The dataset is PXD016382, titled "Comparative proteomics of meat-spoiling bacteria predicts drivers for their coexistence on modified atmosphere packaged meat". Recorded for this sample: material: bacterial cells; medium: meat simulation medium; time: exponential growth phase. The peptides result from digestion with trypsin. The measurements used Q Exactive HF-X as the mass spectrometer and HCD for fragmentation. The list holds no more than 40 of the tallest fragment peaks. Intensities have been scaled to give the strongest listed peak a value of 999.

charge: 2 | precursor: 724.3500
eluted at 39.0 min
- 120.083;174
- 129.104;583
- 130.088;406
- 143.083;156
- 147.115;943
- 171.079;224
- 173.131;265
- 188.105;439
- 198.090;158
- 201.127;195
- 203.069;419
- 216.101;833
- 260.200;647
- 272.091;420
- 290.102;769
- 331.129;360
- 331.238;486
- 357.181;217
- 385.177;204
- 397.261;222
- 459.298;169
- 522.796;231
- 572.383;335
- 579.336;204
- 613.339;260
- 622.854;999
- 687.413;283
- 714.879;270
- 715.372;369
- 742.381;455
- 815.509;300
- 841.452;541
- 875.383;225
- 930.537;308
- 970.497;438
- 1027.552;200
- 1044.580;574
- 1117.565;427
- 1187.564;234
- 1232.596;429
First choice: NTDFEVETDHLK
Conf.: 99%
Next best: nothing close
Modified residues: none; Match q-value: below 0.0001; Protein: DNA-binding response regulator (CKN69_01400, A0A2R7ZYJ2); Protein positions: 135-146; Measured neutral mass: 1446.685 Da
Peak labels: 147.115: y1, 260.200: y2, 397.261: y3, 613.339: y5, 742.381: y6, 841.452: y7, 970.497: y8, 1117.565: y9, 1232.596: y10, 216.101: b2, 331.129: b3, 129.104: y1-H2O, 130.088: y1-NH3, 198.090: b2-H2O, 188.105: a2, 120.083: F immonium